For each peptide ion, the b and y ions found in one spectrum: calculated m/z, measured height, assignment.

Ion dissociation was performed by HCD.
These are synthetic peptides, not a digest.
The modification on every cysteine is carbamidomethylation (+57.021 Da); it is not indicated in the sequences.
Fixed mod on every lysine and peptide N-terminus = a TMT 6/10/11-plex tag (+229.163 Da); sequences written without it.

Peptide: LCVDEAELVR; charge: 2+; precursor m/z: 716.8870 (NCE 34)
175.119	7	y1
343.254	4	b1
387.271	3	y3
503.285	2	b2
587.351	3	y5
602.353	1	b3
716.394	13	y6
717.380	100	b4
831.421	1	y7
846.423	3	b5
917.460	2	b6
930.489	1	y8
1046.503	5	b7
1090.520	3	y9
1159.587	2	b8

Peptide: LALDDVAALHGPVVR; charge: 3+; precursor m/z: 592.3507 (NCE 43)
175.119	22	y1
274.187	3	y2
332.698	20	y6²⁺
343.254	16	b1
373.256	1	y3
414.291	26	b2
470.309	19	y4
527.330	53	y5
642.402	23	b4
664.389	31	y6
757.429	100	b5
777.473	9	y7
848.510	9	y8
856.498	19	b6
919.547	7	y9
927.535	17	b7
998.572	9	b8
1111.656	1	b9

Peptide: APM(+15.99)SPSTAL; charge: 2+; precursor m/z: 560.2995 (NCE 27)
132.102	11	y1
203.139	26	y2
301.207	10	b1
304.187	8	y3
488.271	16	y5
545.295	28	b3
632.328	100	b4
816.412	22	b6
917.460	26	b7
988.497	12	b8

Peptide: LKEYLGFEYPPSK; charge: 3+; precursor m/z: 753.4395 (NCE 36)
280.684	19	y3²⁺
329.210	46	y4²⁺
343.254	5	b1
350.760	3	b2²⁺
376.276	15	y1
415.281	18	b3²⁺
463.308	15	y2
496.813	25	b4²⁺
553.355	21	b5²⁺
560.361	71	y3
581.865	44	b6²⁺
655.400	39	b7²⁺
657.413	100	y4
700.512	3	b2
719.921	94	b8²⁺
801.453	20	b9²⁺
820.477	14	y5
829.555	6	b3
849.979	1	b10²⁺
949.519	4	y6
958.532	1	y12²⁺
992.618	6	b4
1096.588	2	y7
1105.702	5	b5
1153.609	5	y8
1162.724	7	b6
1266.693	1	y9
1309.792	5	b7
1438.835	12	b8
1601.898	4	b9

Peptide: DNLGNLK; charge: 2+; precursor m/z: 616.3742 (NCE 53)
345.197	100	b1
376.276	29	y1
459.240	49	b2
489.360	9	y2
572.324	10	b3
603.403	2	y3
629.346	13	b4
660.424	6	y4
743.389	10	b5

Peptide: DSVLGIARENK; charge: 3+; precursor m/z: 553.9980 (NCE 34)
345.197	55	b1
376.276	44	y1
388.235	6	y4²⁺
423.753	9	y5²⁺
432.229	21	b2
480.295	3	y6²⁺
490.319	54	y2
508.806	20	y7²⁺
521.316	37	b8²⁺
531.298	54	b3
565.348	24	y8²⁺
585.838	15	b9²⁺
614.882	16	y9²⁺
619.361	63	y3
642.859	15	b10²⁺
644.382	28	b4
658.398	99	y10²⁺
701.403	100	b5
814.487	25	b6
885.524	9	b7